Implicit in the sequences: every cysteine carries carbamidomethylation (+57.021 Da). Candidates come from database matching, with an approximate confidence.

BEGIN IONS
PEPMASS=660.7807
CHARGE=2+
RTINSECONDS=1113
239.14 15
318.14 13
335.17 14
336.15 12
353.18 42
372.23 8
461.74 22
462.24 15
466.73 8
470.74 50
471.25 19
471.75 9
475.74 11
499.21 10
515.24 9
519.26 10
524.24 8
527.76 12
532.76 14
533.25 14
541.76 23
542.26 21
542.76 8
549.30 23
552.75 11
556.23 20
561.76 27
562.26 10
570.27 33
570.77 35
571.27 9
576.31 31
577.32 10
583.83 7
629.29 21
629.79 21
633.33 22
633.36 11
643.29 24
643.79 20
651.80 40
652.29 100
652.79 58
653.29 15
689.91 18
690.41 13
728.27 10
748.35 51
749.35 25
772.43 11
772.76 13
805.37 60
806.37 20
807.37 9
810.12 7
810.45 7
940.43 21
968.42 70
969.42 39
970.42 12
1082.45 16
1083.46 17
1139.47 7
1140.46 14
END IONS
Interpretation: GSGR[+14.0157]GFGDGYNGY
Chance of being right: 80%
Close rivals: another sequence or form (20%)
Neutral mass: 1319.547 Da
Labelled peaks: b10 at 968.42; b9 at 805.37; b8 at 748.35; y3 at 353.18; precursor-H2O++ at 651.80; b10 isotope at 969.42; b12++ at 570.27; b6 at 576.31; b8 isotope at 749.35; b7 at 633.33; a10 at 940.43; b9 isotope at 806.37; y5-NH3 at 556.23; b11 at 1082.45; y2 at 239.14; y3-H2O at 335.17; y4-NH3 at 499.21; y7-NH3 at 728.27; b6 isotope at 577.32; b4 at 372.23; b12 at 1139.47

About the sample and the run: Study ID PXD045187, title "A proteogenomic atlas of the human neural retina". Sample species: Homo sapiens. Conditions of this sample: material: neural retina; clinical group: healthy (no visual impairment). Cleaved with chymotrypsin. What were the spectra measured on? timsTOF Pro 2. Fragments were measured at unit resolution, so match them within 0.5 m/z.